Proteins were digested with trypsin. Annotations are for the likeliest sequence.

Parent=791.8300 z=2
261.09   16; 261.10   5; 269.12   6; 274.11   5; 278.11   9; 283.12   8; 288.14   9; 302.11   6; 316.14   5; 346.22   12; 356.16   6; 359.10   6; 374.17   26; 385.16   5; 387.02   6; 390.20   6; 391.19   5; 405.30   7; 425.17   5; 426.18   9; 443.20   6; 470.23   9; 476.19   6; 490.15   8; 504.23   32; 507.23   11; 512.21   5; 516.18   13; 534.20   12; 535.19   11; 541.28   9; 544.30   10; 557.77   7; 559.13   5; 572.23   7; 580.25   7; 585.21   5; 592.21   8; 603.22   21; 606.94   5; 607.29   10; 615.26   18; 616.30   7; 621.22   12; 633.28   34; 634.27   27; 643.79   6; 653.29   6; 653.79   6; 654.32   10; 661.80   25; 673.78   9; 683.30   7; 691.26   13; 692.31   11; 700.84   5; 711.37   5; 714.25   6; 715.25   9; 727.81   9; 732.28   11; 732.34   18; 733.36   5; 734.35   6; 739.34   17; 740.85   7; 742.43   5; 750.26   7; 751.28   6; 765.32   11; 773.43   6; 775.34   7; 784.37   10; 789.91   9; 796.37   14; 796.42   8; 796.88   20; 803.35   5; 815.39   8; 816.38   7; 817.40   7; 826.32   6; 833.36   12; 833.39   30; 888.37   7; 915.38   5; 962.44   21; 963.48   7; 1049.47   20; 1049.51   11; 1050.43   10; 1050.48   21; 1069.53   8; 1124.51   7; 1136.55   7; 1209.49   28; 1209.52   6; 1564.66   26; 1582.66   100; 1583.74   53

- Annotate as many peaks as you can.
  504.23: y(4)
633.28: y(5)
732.34: y(6)
833.39: y(7)
962.44: y(8)
1049.47: y(9)
1209.49: y(10)
661.80: y(11)^2
261.09: b(2)
374.17: b(3)
534.20: b(4)
621.22: b(5)
750.26: b(6)
615.26: y(5)-H2O
815.39: y(7)-H2O
816.38: y(7)-NH3
356.16: b(3)-H2O
516.18: b(4)-H2O
603.22: b(5)-H2O
732.28: b(6)-H2O
673.78: b(11)-H2O^2
1582.66: precursor

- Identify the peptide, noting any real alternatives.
  1. EMIC(+57.02)SETVEEREA	0.99

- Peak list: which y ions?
  y4, y5, y6, y7, y8, y9, y10 and y11.